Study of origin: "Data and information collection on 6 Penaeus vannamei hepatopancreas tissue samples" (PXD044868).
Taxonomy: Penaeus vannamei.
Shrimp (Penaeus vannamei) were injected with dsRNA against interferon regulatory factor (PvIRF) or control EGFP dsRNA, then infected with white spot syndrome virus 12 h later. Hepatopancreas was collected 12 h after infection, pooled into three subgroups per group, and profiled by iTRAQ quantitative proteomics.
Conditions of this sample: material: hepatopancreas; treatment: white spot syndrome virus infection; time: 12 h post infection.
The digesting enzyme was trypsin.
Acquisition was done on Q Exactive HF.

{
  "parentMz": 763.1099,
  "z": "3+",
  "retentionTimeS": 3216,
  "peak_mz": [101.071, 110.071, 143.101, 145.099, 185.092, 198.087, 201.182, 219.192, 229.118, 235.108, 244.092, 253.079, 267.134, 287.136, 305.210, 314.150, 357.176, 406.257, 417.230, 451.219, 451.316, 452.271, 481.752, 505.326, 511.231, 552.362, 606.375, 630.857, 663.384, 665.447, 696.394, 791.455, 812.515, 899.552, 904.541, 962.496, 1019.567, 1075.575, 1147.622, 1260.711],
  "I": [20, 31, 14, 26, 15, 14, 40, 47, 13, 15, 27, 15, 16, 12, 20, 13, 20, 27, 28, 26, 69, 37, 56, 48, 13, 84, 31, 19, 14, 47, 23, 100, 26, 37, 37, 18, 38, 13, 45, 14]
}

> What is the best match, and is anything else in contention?
- (+304.21)-TVTGQIDQLQSFLTK(+304.21) (prob. 99%)

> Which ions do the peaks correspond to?
101.071 -> imm(Q), 229.118 -> internal ID, 235.108 -> internal SF, 244.092 -> internal DQ, 287.136 -> internal TGQ, 305.210 -> whole tag, 357.176 -> internal QID, 406.257 -> b1, 451.316 -> y1, 505.326 -> b2, 552.362 -> y2, 606.375 -> b3, 665.447 -> y3, 791.455 -> b5, 812.515 -> y4, 899.552 -> y5, 904.541 -> b6, 1019.567 -> b7, 1147.622 -> b8, 1260.711 -> b9

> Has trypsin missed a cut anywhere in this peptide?
Zero.

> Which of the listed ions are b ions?
b1, b2, b3, b5, b6, b7, b8 and b9.

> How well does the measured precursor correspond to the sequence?
Expected m/z 763.1088; deviation +1.5 ppm.

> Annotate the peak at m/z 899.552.
m/z 899.552 represents y5, namely the last 5 residues (SFLTK), charge 1+.